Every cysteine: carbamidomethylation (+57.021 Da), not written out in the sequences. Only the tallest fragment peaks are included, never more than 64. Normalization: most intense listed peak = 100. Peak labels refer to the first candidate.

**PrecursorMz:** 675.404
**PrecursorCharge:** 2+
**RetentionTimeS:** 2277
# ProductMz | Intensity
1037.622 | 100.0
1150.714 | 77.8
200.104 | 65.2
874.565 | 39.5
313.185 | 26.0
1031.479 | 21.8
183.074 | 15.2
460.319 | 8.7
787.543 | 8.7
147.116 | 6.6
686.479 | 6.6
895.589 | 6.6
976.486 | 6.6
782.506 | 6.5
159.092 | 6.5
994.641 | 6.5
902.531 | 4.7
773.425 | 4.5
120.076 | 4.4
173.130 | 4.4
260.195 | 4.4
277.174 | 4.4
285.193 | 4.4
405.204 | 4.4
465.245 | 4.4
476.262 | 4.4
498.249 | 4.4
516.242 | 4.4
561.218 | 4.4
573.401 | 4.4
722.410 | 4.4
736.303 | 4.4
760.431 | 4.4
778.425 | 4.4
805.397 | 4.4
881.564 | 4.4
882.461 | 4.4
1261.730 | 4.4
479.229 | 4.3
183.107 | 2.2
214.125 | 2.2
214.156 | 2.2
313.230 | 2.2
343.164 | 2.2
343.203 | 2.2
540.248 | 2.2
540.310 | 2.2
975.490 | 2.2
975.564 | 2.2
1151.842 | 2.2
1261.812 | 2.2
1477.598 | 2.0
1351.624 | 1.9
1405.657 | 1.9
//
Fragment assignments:
147.116  y1
183.074  b2-NH3
200.104  b2
260.195  y2
285.193  a3
313.185  b3
460.319  y4
573.401  y5
686.479  y6
787.543  y7
874.565  y8
1037.622  y9
1150.714  y10
1261.730  y11-NH3
Interpretation: AQIYSTLISLLK
Confidence: 0.99
Close rivals: none found
Chemical formula: C63H108N14O18
Calculated monoisotopic mass: 1348.7966 Da
Explained intensity: 69%
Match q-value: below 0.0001
Neutral mass: 1348.793 Da
Order not shown by the fragments: A1-Q2, S9-L10

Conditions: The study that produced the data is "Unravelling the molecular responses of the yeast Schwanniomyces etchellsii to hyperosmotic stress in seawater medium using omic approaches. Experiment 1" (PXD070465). The sample: organism: Schwanniomyces etchellsii; strain: CECT 11406; material: yeast cells. The digest was prepared with trypsin. Source instrument: TripleTOF 6600+.